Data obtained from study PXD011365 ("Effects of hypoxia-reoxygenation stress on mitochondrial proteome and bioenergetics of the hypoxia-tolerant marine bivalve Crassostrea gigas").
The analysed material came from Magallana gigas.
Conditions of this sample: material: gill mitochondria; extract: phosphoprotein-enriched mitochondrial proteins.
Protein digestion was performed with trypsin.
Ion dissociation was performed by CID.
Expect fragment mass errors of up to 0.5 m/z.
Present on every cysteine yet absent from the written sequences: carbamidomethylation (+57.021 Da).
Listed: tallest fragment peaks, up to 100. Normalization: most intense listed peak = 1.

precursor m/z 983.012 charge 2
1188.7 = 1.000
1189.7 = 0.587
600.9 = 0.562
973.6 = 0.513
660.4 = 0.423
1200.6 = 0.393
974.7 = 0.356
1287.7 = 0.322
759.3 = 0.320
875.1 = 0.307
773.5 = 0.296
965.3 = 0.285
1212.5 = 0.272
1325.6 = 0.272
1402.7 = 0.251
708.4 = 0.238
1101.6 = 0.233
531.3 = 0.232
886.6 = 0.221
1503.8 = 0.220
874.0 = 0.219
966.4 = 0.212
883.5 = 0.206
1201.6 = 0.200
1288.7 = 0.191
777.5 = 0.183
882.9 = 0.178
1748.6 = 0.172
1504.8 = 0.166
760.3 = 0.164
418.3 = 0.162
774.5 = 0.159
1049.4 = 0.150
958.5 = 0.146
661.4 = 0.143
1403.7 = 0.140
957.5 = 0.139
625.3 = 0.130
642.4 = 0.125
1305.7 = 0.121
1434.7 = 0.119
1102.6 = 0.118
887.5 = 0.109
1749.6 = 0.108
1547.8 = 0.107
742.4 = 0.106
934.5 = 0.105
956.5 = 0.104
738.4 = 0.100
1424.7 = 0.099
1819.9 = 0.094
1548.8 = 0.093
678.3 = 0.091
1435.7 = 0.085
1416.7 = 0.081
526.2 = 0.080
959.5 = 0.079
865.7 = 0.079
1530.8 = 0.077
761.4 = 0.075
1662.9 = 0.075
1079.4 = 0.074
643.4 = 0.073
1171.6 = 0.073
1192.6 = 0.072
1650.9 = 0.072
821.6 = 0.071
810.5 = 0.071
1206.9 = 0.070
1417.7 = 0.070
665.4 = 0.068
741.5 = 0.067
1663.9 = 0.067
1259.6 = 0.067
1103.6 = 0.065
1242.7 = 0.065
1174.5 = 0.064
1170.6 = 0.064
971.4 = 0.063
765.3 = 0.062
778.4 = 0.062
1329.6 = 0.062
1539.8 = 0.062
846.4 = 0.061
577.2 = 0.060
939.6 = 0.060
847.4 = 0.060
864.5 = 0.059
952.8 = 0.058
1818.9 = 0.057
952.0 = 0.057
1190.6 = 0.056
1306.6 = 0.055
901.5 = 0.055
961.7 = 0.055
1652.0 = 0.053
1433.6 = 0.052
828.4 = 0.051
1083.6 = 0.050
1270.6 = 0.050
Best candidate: TVNFTDVSQSLLEIDGVK (confidence 0.99)
Explained intensity: 57% | Bonds covered: 15 of 17 | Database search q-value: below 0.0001 | Measured neutral mass: 1964.009 Da
Fragment assignments:
y4	418.3
y5	531.3
y6-18	642.4
y6	660.4
y6 M+1	661.4
b6	678.3
b7-18	759.3
y7	773.5
y7 M+1	774.5
b7	777.5
b7 M+1	778.4
b8-18	846.4
b8	864.5
y16-18^2	874.0
y16^2	882.9
y8	886.6
y8 M+1	887.5
y9-17	956.5
y9	973.6
y9 M+1	974.7
b10	1079.4
y10-18	1083.6
y10	1101.6
y10 M+1	1102.6
y11-18	1170.6
y11-17	1171.6
b11-18	1174.5
y11	1188.7
y11 M+1	1189.7
b11	1192.6
y12-17	1270.6
y12	1287.7
b12	1305.7
b12 M+1	1306.6
y13	1402.7
y13 M+1	1403.7
b13-18	1416.7
b13	1434.7
b13 M+1	1435.7
y14	1503.8
y14 M+1	1504.8
b14-17	1530.8
b14	1547.8
b14 M+1	1548.8
y15	1650.9
y15 M+1	1652.0
b15	1662.9
b15 M+1	1663.9
b17	1818.9